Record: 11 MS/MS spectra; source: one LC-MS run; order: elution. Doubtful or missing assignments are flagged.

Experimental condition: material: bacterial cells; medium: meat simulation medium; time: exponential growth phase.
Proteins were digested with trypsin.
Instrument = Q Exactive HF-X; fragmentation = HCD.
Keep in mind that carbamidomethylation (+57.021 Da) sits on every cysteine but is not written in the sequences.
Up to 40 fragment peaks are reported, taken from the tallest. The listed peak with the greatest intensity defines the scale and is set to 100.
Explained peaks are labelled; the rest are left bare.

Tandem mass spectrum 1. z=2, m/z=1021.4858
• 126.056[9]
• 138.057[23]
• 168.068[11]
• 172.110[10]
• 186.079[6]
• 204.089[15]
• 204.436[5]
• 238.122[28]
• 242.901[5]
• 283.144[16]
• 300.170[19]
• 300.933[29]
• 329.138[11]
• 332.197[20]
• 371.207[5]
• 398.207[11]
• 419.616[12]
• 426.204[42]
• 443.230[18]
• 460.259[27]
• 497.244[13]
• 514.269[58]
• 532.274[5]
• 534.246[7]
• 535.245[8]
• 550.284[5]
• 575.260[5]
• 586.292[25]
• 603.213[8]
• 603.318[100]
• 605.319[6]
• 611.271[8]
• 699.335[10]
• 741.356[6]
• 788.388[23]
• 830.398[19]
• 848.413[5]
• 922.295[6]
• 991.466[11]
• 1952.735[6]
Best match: not identified

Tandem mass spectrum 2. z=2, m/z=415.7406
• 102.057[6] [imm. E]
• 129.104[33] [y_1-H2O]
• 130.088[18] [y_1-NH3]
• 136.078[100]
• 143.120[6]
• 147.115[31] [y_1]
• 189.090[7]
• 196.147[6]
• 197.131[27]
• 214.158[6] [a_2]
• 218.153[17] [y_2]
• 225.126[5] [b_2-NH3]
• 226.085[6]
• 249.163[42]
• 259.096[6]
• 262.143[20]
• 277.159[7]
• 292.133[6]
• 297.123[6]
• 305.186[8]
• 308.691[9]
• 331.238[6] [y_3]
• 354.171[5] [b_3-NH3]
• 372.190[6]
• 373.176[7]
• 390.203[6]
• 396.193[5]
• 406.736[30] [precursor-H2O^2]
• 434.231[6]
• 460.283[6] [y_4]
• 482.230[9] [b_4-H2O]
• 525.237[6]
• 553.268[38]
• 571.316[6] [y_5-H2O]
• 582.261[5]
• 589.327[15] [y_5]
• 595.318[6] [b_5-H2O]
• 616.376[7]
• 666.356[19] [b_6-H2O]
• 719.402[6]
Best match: QIEEIAK - 0.95

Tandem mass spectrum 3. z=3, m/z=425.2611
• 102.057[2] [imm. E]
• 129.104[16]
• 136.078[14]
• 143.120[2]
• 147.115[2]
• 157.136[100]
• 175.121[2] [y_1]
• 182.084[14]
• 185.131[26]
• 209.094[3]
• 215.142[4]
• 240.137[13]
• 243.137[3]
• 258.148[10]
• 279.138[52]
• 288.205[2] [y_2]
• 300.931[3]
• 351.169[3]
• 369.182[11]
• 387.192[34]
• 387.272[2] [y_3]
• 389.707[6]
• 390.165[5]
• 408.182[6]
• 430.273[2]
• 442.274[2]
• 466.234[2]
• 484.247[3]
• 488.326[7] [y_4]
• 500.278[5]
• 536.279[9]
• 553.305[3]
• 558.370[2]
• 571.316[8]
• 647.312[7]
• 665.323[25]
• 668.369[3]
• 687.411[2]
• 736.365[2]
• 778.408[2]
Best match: AKDKETLTVIR - 0.70; or another sequence or form - 0.30

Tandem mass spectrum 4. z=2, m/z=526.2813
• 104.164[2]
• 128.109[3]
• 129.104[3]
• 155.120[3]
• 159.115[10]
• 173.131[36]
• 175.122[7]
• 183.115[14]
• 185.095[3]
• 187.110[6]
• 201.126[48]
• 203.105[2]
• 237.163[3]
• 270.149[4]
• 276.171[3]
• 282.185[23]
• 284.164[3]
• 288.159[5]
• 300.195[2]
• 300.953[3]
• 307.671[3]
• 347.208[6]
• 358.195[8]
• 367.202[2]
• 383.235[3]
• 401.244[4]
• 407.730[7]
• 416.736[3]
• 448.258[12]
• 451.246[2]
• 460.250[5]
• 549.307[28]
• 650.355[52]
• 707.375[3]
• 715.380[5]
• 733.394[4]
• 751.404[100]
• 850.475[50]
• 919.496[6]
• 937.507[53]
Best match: unknown

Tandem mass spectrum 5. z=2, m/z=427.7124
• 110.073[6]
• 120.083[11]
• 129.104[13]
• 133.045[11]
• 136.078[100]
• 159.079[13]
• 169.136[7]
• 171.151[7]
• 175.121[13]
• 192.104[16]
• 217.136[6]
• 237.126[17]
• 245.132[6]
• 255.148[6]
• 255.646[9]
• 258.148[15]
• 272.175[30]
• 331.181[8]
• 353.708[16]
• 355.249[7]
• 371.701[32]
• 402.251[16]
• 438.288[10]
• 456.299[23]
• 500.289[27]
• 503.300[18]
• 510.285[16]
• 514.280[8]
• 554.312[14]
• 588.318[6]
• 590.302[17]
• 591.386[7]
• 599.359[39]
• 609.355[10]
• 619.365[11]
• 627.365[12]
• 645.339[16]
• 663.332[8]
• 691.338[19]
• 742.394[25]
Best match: none found

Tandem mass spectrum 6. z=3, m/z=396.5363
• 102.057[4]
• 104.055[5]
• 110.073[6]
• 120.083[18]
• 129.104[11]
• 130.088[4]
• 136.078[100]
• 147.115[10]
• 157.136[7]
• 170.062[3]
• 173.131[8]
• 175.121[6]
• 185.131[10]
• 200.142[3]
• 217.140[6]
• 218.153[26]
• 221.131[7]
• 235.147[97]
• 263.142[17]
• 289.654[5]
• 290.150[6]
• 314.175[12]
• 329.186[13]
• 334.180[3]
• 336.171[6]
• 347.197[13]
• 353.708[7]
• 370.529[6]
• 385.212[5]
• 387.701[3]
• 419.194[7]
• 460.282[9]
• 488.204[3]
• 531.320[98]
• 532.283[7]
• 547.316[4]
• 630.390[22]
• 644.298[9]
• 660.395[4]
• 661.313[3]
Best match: unassigned

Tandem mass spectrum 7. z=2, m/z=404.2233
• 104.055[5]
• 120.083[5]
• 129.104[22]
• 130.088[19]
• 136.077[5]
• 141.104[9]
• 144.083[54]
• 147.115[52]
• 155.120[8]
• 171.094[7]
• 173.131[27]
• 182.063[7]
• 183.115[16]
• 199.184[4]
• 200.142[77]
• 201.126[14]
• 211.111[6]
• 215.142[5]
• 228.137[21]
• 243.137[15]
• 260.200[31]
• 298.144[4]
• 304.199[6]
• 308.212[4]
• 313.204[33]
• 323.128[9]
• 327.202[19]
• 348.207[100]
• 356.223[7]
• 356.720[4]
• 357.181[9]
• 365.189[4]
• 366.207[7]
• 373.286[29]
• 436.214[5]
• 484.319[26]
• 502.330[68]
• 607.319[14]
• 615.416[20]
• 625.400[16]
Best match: no confident match

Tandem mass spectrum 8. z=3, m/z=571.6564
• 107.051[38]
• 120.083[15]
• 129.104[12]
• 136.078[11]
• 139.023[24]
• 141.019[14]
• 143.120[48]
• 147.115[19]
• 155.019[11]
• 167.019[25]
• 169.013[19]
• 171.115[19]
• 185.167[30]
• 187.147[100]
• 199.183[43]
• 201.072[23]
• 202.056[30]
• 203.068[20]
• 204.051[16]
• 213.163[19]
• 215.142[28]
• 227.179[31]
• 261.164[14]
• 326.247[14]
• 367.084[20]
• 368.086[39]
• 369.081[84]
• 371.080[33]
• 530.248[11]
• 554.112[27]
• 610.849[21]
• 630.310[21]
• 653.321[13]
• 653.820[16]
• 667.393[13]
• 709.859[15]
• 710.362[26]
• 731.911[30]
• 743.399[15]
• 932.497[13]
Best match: no reliable match

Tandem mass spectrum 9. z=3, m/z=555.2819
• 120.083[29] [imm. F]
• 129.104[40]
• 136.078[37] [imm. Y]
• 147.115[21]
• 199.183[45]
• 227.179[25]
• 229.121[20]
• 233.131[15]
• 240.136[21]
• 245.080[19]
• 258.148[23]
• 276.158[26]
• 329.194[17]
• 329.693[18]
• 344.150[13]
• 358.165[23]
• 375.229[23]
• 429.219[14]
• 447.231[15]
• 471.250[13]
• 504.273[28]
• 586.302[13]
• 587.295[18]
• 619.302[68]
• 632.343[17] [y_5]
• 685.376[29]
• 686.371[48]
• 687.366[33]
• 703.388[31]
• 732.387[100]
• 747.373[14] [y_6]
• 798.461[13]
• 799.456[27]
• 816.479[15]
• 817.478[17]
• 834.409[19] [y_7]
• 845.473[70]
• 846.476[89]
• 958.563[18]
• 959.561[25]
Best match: FKFPFYSDTEQVR - 0.70; or another sequence or form - 0.30

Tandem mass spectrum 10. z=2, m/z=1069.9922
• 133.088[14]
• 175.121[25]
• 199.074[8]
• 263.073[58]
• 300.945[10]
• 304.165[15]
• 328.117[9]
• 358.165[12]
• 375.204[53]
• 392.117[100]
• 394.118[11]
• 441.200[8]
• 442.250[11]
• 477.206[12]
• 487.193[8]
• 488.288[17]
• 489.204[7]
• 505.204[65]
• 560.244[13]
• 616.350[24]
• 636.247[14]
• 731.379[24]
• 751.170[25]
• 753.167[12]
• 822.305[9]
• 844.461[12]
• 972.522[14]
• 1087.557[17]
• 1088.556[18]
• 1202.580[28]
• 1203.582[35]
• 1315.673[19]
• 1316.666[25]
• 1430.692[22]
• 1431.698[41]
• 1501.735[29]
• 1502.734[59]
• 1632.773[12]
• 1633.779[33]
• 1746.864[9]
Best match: not identified

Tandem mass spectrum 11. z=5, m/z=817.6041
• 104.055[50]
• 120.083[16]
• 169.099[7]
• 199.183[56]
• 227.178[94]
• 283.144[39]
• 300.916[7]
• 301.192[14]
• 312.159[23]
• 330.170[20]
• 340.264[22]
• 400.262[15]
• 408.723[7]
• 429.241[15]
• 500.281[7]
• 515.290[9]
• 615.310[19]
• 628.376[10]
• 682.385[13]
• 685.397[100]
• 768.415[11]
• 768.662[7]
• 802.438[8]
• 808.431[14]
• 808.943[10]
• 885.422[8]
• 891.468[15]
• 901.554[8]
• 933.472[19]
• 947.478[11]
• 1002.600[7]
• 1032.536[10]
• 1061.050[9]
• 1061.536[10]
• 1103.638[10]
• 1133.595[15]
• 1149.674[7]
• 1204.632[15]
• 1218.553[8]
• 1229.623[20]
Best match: unknown